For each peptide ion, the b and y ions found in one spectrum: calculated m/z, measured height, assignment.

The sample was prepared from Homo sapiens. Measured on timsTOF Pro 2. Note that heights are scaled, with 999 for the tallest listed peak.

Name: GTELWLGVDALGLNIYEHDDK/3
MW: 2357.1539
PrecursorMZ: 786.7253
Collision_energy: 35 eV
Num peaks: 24
288.119 523 b(3)
377.167 999 y(3)
401.203 510 b(4)
514.226 344 y(4)
573.775 475 y(9)²⁺
587.282 269 b(5)
643.268 462 y(5)
700.366 276 b(6)
751.860 689 y(13)²⁺
757.388 469 b(7)
801.394 882 y(14)²⁺
806.332 565 y(6)
829.905 538 y(15)²⁺
886.447 393 y(16)²⁺
919.416 220 y(7)
979.486 523 y(17)²⁺
991.505 241 b(18)²⁺
1033.458 234 y(8)
1036.028 331 y(18)²⁺
1042.520 69 b(10)
1106.531 696 b(20)²⁺
1146.543 138 y(9)
1203.564 400 y(10)
1502.712 131 y(13)

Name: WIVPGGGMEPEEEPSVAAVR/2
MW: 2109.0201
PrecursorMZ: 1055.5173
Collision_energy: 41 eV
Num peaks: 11
300.171 579 b(2)
345.224 588 y(3)
399.239 999 b(3)
496.292 215 b(4)
610.335 812 b(6)
699.415 821 y(7)
828.457 392 y(8)
927.439 681 b(9)
1183.595 681 y(11)
1312.638 551 y(12)
1443.678 411 y(13)

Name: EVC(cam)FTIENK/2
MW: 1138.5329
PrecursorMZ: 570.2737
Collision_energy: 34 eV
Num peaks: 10
261.156 955 y(2)
389.149 451 b(3)
390.198 533 y(3)
503.282 340 y(4)
604.330 999 y(5)
637.265 481 b(5)
750.349 437 b(6)
751.398 637 y(6)
911.429 400 y(7)
1010.498 303 y(8)